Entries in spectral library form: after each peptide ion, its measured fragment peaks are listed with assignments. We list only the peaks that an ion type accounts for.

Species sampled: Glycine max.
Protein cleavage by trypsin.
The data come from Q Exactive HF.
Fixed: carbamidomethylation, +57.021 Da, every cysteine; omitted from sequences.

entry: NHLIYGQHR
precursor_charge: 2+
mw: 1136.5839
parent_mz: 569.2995
ms2:
- [84.0449, 8, "Q-17 immonium"]
- [86.0969, 11, "L/I immonium"]
- [101.0720, 9, "Q immonium"]
- [110.0716, 89, "H immonium"]
- [136.0761, 12, "Y immonium"]
- [175.1185, 41, "y1"]
- [235.0826, 60, "b2-17"]
- [252.1087, 100, "b2"]
- [348.1676, 10, "b3-17"]
- [365.1922, 34, "b3"]
- [497.2552, 14, "y4"]
- [660.3187, 48, "y5"]
- [773.4030, 42, "y6"]
- [886.4818, 31, "y7"]
P(correct): 0.99

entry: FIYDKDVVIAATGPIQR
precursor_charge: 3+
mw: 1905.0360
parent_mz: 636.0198
ms2:
- [136.0755, 24, "Y immonium"]
- [175.1194, 47, "y1"]
- [185.1286, 16, "internal IA"]
- [233.1646, 83, "a2"]
- [244.1288, 17, "internal DK"]
- [257.1599, 20, "y4^2"]
- [261.1594, 37, "b2"]
- [303.1768, 13, "y2"]
- [513.3148, 75, "y4"]
- [522.2202, 14, "internal YDKD"]
- [570.3352, 100, "y5"]
- [671.3817, 92, "y6"]
- [724.4092, 20, "y7-18"]
- [742.4193, 84, "y7"]
- [782.3681, 26, "b6"]
- [795.4477, 36, "y8-18"]
- [813.4575, 96, "y8"]
- [881.4399, 44, "b7"]
- [926.5422, 25, "y9"]
- [980.5079, 54, "b8"]
P(correct): 0.99